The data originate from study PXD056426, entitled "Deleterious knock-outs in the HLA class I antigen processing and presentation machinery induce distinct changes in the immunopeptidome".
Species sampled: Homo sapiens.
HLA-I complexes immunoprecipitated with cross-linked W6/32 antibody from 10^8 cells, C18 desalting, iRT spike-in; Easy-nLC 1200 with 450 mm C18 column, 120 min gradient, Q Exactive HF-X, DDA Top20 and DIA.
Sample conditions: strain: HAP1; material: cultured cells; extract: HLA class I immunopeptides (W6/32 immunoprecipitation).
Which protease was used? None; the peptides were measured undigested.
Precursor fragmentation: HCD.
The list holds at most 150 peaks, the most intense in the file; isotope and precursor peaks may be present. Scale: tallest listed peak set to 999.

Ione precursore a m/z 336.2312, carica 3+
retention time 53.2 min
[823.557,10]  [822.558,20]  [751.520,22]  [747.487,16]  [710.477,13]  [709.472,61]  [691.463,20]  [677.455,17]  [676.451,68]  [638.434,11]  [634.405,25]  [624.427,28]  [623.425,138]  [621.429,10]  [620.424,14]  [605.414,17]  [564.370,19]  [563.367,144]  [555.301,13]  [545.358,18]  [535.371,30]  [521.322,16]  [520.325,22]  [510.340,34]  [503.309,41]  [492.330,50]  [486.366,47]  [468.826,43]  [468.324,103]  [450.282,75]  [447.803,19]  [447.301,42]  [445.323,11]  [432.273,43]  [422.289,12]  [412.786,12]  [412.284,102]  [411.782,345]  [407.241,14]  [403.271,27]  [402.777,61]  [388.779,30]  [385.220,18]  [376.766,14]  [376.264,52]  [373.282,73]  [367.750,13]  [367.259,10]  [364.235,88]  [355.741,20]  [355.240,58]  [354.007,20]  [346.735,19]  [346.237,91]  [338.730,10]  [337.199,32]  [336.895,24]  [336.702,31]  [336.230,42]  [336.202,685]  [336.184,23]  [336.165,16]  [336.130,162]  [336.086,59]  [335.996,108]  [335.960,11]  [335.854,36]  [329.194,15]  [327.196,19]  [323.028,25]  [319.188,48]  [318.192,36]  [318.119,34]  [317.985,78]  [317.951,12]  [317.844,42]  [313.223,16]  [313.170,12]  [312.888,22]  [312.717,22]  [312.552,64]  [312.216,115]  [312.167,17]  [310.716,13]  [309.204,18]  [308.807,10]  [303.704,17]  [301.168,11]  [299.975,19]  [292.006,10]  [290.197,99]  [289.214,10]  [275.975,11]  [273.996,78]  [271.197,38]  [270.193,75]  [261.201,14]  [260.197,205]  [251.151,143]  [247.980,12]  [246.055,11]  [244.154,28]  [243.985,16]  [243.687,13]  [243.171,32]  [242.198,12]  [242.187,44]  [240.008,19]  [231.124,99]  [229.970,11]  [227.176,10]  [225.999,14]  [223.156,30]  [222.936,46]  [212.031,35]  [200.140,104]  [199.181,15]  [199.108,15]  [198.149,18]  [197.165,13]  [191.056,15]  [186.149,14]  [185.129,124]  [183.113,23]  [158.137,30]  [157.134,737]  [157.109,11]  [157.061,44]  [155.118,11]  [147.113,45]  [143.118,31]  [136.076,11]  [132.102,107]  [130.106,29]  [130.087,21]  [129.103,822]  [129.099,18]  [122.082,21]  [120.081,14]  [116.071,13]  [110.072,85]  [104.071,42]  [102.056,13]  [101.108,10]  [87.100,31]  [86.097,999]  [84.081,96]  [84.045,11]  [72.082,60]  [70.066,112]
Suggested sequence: ALAKHLIKI
Match probability: 99%
Modified residues: none
Chemical formula: C48H87N13O10
Theoretical neutral mass: 1005.6699 Da
Share of listed intensity explained: 50%
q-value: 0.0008
From protein: EH domain-containing protein 4 (EHD4, Q9H223)
Position in protein: 505-513
Annotated peaks: imm K-NH3 (84.08) | imm L/I (86.10) | imm L/I isotope (87.10) | imm K (101.11) | imm H (110.07) | y1 (132.10) | a2 (157.13) | a2 isotope (158.14) | b2 (185.13) | int(LI-CO) (199.18) | int(AK) (200.14) | int(HL-CO) (223.16) | int(LI) (227.18) | y2-H2O (242.19) | y2-NH3 (243.17) | y4++ (243.69) | int(HL) (251.15) | y2 (260.20) | y2 isotope (261.20) | y5-NH3++ (303.70) | y5++ (312.22) | y8+++ (312.55) | y5++ isotope (312.72) | y8+++ isotope (312.89) | int(LAK) (313.22) | prec+++ (336.23) | int(AKH) (337.20) | int(HLI) (364.24) | y6-NH3++ (367.75) | y3 (373.28) | y6++ (376.26) | y6++ isotope (376.77) | y7-NH3++ (403.27) | y7++ (411.78) | y7++ isotope (412.28) | y7++ 2nd isotope (412.79) | int(LAKH) (450.28) | y8++ (468.32) | y8++ isotope (468.83) | y4 (486.37) | int(KHLI) (492.33) | b5-H2O (503.31) | b5 (521.32) | y5 (623.43) | y5 isotope (624.43) | b6 (634.41) | b7 (747.49) | y6 (751.52) | y7 (822.56) | y7 isotope (823.56)